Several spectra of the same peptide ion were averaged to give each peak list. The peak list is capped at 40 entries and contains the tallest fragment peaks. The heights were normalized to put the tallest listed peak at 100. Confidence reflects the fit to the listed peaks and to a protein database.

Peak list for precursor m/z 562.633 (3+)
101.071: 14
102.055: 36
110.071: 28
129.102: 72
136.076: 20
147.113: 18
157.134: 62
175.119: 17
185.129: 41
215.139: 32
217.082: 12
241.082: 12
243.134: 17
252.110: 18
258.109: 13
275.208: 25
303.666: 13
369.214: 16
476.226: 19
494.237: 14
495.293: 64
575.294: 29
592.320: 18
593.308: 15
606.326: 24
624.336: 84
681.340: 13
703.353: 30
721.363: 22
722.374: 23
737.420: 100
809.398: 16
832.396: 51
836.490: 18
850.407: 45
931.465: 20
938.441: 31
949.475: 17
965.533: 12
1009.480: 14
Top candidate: ELNHVQEVLEGYKK (confident)
Modifications: none; Chemical formula: C75H120N20O24; Share of listed intensity explained: 77%; Cleavages seen: 10 of 13; Order not shown by the fragments: E1-L2, N3-H4, G11-Y12
Annotated peaks:
101.071: 14 Imm-Q
102.055: 36 a1
110.071: 28 Imm-H
129.102: 72 y1-H2O
136.076: 20 Imm-Y
147.113: 18 y1
157.134: 62 unknown
175.119: 17 unknown
185.129: 41 unknown
215.139: 32 a2
217.082: 12 unknown
241.082: 12 unknown
243.134: 17 b2
252.110: 18 internal-NH
258.109: 13 internal-QE
275.208: 25 y2
303.666: 13 y5-H2O^2+
369.214: 16 y6^2+
476.226: 19 b4-H2O
494.237: 14 b4
495.293: 64 y4
575.294: 29 b5-H2O
592.320: 18 unknown
593.308: 15 b5
606.326: 24 y5-H2O
624.336: 84 y5
681.340: 13 unknown
703.353: 30 b6-H2O
721.363: 22 b6
722.374: 23 unknown
737.420: 100 y6
809.398: 16 unknown
832.396: 51 b7-H2O
836.490: 18 y7
850.407: 45 b7
931.465: 20 b8-H2O
938.441: 31 unknown
949.475: 17 b8
965.533: 12 y8
1009.480: 14 unknown

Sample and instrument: Biological source: Homo sapiens. Method used for fragmentation: HCD.